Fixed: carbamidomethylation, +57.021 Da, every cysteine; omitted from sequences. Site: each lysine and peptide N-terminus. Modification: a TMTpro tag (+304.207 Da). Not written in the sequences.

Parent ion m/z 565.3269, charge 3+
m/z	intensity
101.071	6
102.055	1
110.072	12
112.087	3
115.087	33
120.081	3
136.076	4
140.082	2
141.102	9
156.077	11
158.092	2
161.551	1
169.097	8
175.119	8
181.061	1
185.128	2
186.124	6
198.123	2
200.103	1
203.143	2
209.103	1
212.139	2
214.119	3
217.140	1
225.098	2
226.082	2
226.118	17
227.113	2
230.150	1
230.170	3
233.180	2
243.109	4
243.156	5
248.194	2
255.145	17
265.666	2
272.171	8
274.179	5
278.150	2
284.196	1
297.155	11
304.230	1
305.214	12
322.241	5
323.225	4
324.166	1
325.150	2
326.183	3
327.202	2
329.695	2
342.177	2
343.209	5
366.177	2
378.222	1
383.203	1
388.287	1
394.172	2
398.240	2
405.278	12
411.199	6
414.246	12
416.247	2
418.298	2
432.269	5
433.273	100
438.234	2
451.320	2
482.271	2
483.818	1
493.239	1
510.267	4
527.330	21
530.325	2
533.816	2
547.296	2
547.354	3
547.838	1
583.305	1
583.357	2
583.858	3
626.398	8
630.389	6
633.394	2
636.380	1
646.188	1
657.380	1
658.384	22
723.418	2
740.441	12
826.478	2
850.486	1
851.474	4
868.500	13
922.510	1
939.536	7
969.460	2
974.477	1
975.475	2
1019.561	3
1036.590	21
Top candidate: QPQPAQNVLAAPR - confident
PTMs: only the fixed ones; Formula: C68[13C]7H125N21[15N]2O21; Precursor error: -0.4 ppm; Explained intensity: 70%; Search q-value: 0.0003; From protein: DNA-directed RNA polymerase II subunit GRINL1A, isoforms 4/5 (POLR2M, Q6EEV4); Protein positions: 33-45; Protein's organism: Homo sapiens; Neutral mass: 1692.959 Da; Residues the ladder does not order: none
Annotation: 433.273 = b1, 658.384 = b3, 527.330 = y5, 1036.590 = y10, 255.145 = y2-NH3, 226.118 = internal-PQ, 868.500 = y8, 305.214 = cleaved tag, 740.441 = y7, 405.278 = a1, 414.246 = y4, 297.155 = internal-QPA, 141.102 = internal-PA-CO, 272.171 = y2, 626.398 = y6, 169.097 = internal-PA, 175.119 = y1, 939.536 = y9, 411.199 = internal-PAQN, 186.124 = internal-NV-CO, 630.389 = a3, 101.071 = Q immonium, 343.209 = y3, 510.267 = internal-PAQNV, 851.474 = y8-NH3, 243.109 = internal-QN, 326.183 = y3-NH3, 214.119 = internal-NV, 112.087 = R-NH3 immonium, 1019.561 = y10-NH3, 158.092 = y1-NH3, 342.177 = internal-QNV, 530.325 = b2, 327.202 = internal-NVL, 826.478 = b5, 398.240 = internal-NVLA, 723.418 = y7-NH3, 198.123 = internal-PQ-CO, 185.128 = internal-LA, 922.510 = y9-NH3, 284.196 = internal-VLA, 200.103 = internal-AQ

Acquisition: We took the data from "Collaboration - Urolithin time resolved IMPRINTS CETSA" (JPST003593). Species sampled: Homo sapiens. Time-resolved IMPRINTS-CETSA was used to profile changes in protein thermal stability and abundance in HEK293 cells treated with urolithin. Cells from three biological replicates treated with DMSO or urolithin for 30 min, 2 h, 6 h and 12 h were heated and multiplexed with TMT16 labels, and each multiplex was fractionated before LC-MS. The sample: strain: HEK293; material: cells; fraction: 8. Proteins were cut into peptides with trypsin. The instrument was Q Exactive, and the fragmentation method was HCD.